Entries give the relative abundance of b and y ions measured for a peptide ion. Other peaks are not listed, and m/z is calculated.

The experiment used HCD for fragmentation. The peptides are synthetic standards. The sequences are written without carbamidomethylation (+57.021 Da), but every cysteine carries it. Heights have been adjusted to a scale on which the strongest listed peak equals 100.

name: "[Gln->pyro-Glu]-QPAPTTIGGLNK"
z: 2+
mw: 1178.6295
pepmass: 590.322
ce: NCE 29
peak_mz: [147.113, 209.092, 261.156, 374.240, 377.182, 431.261, 450.761, 478.230, 486.280, 488.283, 579.277, 601.367, 692.361, 702.414, 803.462, 900.515, 971.552]
RelativeIntensity: [14, 10, 19, 3, 3, 9, 100, 12, 17, 98, 3, 32, 1, 43, 21, 15, 8]
annotation: ["y1", "b2", "y2", "y3", "b4", "y4", "y9 2+", "b5", "y10 2+", "y5", "b6", "y6", "b7", "y7", "y8", "y9", "y10"]

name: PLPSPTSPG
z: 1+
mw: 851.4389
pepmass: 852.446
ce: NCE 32
peak_mz: [173.092, 211.144, 260.124, 308.197, 395.229, 458.225, 545.257, 642.309, 680.361, 755.393]
RelativeIntensity: [17, 28, 28, 13, 19, 91, 9, 100, 19, 14]
annotation: ["y2", "b2", "y3", "b3", "b4", "y5", "y6", "y7", "b7", "y8"]

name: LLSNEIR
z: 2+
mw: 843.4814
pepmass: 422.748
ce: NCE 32
peak_mz: [175.119, 227.175, 288.203, 417.246, 531.289, 618.321, 731.405]
RelativeIntensity: [25, 10, 19, 3, 11, 100, 48]
annotation: ["y1", "b2", "y2", "y3", "y4", "y5", "y6"]

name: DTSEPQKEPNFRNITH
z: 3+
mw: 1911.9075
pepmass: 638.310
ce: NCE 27
peak_mz: [156.077, 217.082, 257.124, 304.114, 433.157, 484.251, 499.762, 564.283, 628.331, 640.353, 692.360, 740.886, 772.360, 787.421, 805.408, 828.902, 848.924, 879.426, 915.405, 998.517, 1127.559, 1255.654]
RelativeIntensity: [67, 28, 10, 4, 6, 3, 27, 4, 12, 2, 5, 100, 3, 2, 6, 7, 24, 27, 8, 11, 3, 2]
annotation: ["y1", "b2", "y2", "b3", "b4", "y4", "y8 2+", "y9 2+", "y10 2+", "y5", "y11 2+", "y12 2+", "b13 2+", "y6", "y13 2+", "b14 2+", "y14 2+", "b15 2+", "b8", "y8", "y9", "y10"]

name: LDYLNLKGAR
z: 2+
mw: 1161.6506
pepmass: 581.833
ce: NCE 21
peak_mz: [303.178, 392.182, 467.777, 525.291, 658.399]
RelativeIntensity: [12, 12, 100, 25, 25]
annotation: ["y3", "b3", "y8 2+", "y9 2+", "y6"]

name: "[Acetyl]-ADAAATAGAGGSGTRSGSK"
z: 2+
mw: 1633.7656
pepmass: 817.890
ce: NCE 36
peak_mz: [147.113, 229.082, 234.145, 291.166, 300.119, 371.156, 378.198, 442.193, 447.225, 482.744, 511.255, 534.299, 543.241, 546.773, 597.297, 614.278, 632.816, 635.347, 668.334, 671.299, 692.369, 703.853, 761.366, 779.401, 836.422, 893.444, 964.481, 1021.502, 1092.539, 1193.587, 1264.624, 1335.661]
RelativeIntensity: [2, 21, 1, 1, 100, 97, 3, 26, 2, 2, 6, 2, 9, 6, 8, 1, 6, 1, 3, 3, 3, 4, 1, 4, 10, 36, 17, 54, 34, 30, 20, 6]
annotation: ["y1", "b2", "y2", "y3", "b3", "b4", "y4", "b5", "y10 2+", "y11 2+", "y12 2+", "y5", "b6", "y13 2+", "y14 2+", "b7", "y15 2+", "y6", "y16 2+", "b8", "y7", "y17 2+", "y18 2+", "y8", "y9", "y10", "y11", "y12", "y13", "y14", "y15", "y16"]

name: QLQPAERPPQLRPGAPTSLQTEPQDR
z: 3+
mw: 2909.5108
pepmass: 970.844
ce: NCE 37
peak_mz: [175.119, 242.150, 370.208, 437.207, 515.257, 644.300, 707.899, 745.348, 820.455, 823.442, 873.406, 963.021, 996.019, 1044.545, 1073.522, 1083.593, 1134.116, 1198.638, 1271.623, 1368.707, 1496.734]
RelativeIntensity: [100, 32, 25, 14, 100, 7, 14, 11, 7, 14, 11, 4, 7, 64, 11, 7, 7, 46, 21, 29, 25]
annotation: ["y1", "b2", "b3", "y7 2+", "y4", "y5", "b12 2+", "y6", "b15 2+", "b7", "y7", "b18 2+", "y18 2+", "y19 2+", "y9", "b20 2+", "b21 2+", "b22 2+", "y11", "b25 2+", "y14"]

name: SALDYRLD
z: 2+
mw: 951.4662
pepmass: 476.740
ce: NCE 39
peak_mz: [159.076, 247.129, 272.160, 397.706, 403.230, 566.293, 681.320, 706.352, 794.404, 865.441]
RelativeIntensity: [29, 2, 2, 1, 4, 100, 59, 1, 27, 3]
annotation: ["b2", "y2", "b3", "y6 2+", "y3", "y4", "y5", "b6", "y6", "y7"]

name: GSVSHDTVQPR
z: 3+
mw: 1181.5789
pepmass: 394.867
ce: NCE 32
peak_mz: [136.589, 145.061, 175.119, 272.172, 400.230, 426.720, 470.236, 499.299, 519.770, 583.247, 600.346, 684.295, 715.373, 852.432, 939.464]
RelativeIntensity: [5, 23, 42, 73, 53, 68, 47, 26, 10, 8, 54, 8, 100, 9, 3]
annotation: ["y2 2+", "b2", "y1", "y2", "y3", "y7 2+", "y8 2+", "y4", "y9 2+", "b6", "y5", "b7", "y6", "y7", "y8"]

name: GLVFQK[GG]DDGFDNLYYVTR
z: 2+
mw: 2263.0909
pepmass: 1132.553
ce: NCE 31
peak_mz: [171.113, 175.119, 270.181, 276.167, 375.235, 417.250, 538.298, 545.308, 701.362, 787.446, 814.446, 860.402, 902.473, 924.432, 928.489, 997.966, 1017.500, 1043.516, 1047.500, 1104.042, 1190.584, 1221.590, 1247.605, 1336.617, 1362.632, 1477.659, 1563.744, 1719.797, 1847.856, 1994.924]
RelativeIntensity: [34, 26, 98, 58, 54, 23, 100, 12, 75, 25, 26, 27, 9, 8, 75, 35, 12, 50, 10, 4, 21, 5, 81, 5, 54, 96, 3, 39, 11, 6]
annotation: ["b2", "y1", "b3", "y2", "y3", "b4", "y4", "b5", "y5", "b6", "y6", "y13 2+", "b7", "y14 2+", "y7", "y15 2+", "b8", "y8", "y16 2+", "y17 2+", "y9", "b10", "y10", "b11", "y11", "y12", "b13", "y13", "y14", "y15"]

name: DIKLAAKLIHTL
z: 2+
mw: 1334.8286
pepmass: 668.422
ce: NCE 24
peak_mz: [132.102, 229.118, 233.150, 357.213, 370.208, 470.297, 483.293, 490.319, 541.334, 552.350, 554.366, 596.377, 602.874, 610.908, 612.372, 724.472, 740.466, 795.509, 853.551, 866.546, 966.635, 979.630, 1103.693]
RelativeIntensity: [16, 8, 24, 17, 49, 48, 11, 5, 21, 100, 97, 16, 94, 74, 25, 18, 11, 27, 11, 49, 31, 46, 9]
annotation: ["y1", "b2", "y2", "b3", "y3", "b4", "y4", "y9 2+", "b5", "b10 2+", "y10 2+", "y5", "b11 2+", "y11 2+", "b6", "y6", "b7", "y7", "b8", "y8", "b9", "y9", "b10"]